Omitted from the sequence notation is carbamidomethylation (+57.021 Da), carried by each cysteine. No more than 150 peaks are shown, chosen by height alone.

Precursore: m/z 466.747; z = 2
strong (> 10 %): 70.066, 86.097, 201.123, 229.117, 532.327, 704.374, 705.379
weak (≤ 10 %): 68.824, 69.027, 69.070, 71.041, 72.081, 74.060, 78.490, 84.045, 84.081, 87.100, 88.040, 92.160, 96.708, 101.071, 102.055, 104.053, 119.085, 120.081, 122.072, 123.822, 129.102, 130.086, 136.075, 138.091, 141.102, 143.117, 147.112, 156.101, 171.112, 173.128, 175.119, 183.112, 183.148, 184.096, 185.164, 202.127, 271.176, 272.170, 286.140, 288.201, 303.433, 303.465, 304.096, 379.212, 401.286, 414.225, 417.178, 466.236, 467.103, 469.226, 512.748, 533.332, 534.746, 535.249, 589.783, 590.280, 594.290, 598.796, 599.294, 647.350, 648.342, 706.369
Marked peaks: 175.119 y(1) | 288.201 y(2) | 401.286 y(3) | 532.327 y(4) | 647.350 y(5) | 704.374 y(6) | 229.117 b(2) | 286.140 b(3) | 271.176 y(2)-NH3 | 88.040 a(1) | 201.123 a(2) | 143.117 int. LG-CO | 171.112 int. LG | 304.096 int. GDM | 417.178 int. LGDM | 86.097 imm(L/I) | 104.053 imm(M) | 87.100 imm(L/I) isotope | 202.127 a(2) isotope | 533.332 y(4) isotope | 705.379 y(6) isotope
Proposed sequence: DLGDMLLR
Match probability: 0.99
Modifications: none
Monoisotopic mass: 931.4797 Da
Share of listed intensity explained: 70%
Cleavages seen: 6 of 7
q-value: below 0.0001
Taxon: Bacillus atrophaeus

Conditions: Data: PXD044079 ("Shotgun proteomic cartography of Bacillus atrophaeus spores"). This sample is of Bacillus atrophaeus ATCC 9372 origin. Sample conditions: strain: ATCC 9372; material: spores; extract: SDS-PAGE single band, trypsin digest. Enzyme used for proteolysis: trypsin. Tandem mass spectra were obtained on Q Exactive HF.